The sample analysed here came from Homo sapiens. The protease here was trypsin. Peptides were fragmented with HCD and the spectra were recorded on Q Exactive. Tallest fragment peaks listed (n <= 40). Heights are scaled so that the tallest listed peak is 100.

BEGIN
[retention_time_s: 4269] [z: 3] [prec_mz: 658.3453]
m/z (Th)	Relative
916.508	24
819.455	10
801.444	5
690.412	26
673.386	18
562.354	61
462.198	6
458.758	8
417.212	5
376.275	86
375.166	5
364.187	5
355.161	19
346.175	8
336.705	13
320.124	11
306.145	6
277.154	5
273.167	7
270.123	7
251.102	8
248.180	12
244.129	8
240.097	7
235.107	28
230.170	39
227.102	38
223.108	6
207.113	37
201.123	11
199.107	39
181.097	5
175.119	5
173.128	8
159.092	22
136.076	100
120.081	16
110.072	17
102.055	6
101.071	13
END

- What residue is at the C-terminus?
  Lysine [K].

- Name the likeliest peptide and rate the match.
  * YAASSYLSLTPEQWK(tmt) | near certain, 99%

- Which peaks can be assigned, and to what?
  376.28 -> y1, 562.35 -> y2, 690.41 -> y3, 819.46 -> y4, 916.51 -> y5, 458.76 -> y5²⁺, 235.11 -> b2, 306.15 -> b3, 273.17 -> y2-NH3²⁺, 673.39 -> y3-NH3, 801.44 -> y4-H2O, 375.17 -> b4-H2O, 462.20 -> b5-H2O, 207.11 -> a2, 173.13 -> int LS-CO, 181.10 -> int TP-H2O, 199.11 -> int TP, 201.12 -> int LS, 223.11 -> int SY-CO, 227.10 -> int PE, 251.10 -> int SY, 277.15 -> int YL, 346.18 -> int SYL-H2O, 355.16 -> int PEQ, 364.19 -> int SYL, 101.07 -> imm(Q), 102.06 -> imm(E), 136.08 -> imm(Y), 159.09 -> imm(W), 230.17 -> whole tag

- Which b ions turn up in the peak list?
  b2 and b3.

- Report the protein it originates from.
  Immunoglobulin lambda-1 light chain (P0DOX8), residues 176 to 190 (not unique: other genes encoding it, 6).